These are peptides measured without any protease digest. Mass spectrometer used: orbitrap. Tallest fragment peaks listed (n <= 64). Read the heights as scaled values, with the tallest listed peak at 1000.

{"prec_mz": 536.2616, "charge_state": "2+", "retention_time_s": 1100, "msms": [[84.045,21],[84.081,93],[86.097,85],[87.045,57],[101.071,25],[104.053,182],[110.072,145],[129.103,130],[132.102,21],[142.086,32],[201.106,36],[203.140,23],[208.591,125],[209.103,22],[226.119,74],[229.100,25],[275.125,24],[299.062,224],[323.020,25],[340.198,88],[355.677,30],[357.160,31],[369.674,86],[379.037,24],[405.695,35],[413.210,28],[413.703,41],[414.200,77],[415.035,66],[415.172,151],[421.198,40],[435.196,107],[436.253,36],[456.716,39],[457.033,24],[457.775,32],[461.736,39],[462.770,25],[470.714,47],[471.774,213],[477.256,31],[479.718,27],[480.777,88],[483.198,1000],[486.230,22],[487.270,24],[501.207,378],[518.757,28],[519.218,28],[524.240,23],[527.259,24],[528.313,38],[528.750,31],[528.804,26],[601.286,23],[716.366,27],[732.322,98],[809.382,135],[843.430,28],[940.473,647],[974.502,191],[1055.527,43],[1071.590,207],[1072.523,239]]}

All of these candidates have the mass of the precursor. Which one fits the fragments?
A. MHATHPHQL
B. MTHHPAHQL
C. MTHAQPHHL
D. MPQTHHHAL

Answer: D, MPQTHHHAL.

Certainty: high
Assignments: 84.045 imm(Q-NH3) | 86.097 imm(L/I) | 101.071 imm(Q) | 104.053 imm(M) | 110.072 imm(H) | 132.102 y1 | 201.106 a2 | 203.140 y2 | 229.100 b2 | 340.198 y3 | 357.160 b3 | 413.210 y7-H2O(2+) | 413.703 y7-NH3(2+) | 435.196 b7(2+) | 461.736 y8-H2O(2+) | 470.714 b8(2+) | 477.256 y4 | 527.259 p-H2O(2+) | 601.286 internal PQTHH | 732.322 b6 | 843.430 y7 | 940.473 y8